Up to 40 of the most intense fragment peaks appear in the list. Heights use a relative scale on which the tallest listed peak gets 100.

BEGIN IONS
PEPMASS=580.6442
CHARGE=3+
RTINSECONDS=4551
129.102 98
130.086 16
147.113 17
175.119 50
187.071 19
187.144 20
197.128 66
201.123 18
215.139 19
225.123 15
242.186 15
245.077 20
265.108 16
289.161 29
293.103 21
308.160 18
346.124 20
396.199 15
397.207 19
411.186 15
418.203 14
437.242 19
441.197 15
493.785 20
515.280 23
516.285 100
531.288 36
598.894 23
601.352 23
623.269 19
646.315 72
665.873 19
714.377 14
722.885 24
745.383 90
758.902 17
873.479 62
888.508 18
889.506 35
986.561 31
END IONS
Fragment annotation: {"y1": 175.119, "y2": 289.161, "y3": 418.203, "y4": 531.288, "y5": 646.315, "y6": 745.383, "y7": 873.479, "y7^2": 437.242, "y8": 986.561, "y8^2": 493.785, "y12^2": 722.885, "b2": 225.123, "b4": 411.186, "y12-NH3^2": 714.377, "b6-H2O": 623.269, "a2": 197.128, "int AD": 187.071, "int TL-CO": 187.144, "int TL": 215.139, "int LK": 242.186, "int DE": 245.077, "int DET": 346.124}
Peptide: (-17.03)-QLADETLLKVDLENR
Conf.: 99%
Elemental formula: C75H126N20O27 | Monoisotopic mass: 1738.9101 Da | Bonds covered: 11 of 14 | Organism: Homo sapiens | Precursor neutral mass: 1738.911 Da

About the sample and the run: Source species: Homo sapiens. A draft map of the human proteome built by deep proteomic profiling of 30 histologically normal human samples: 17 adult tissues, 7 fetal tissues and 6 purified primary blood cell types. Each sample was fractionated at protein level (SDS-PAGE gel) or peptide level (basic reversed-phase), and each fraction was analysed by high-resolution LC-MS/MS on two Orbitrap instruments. The digestion used trypsin. Precursor fragmentation: HCD.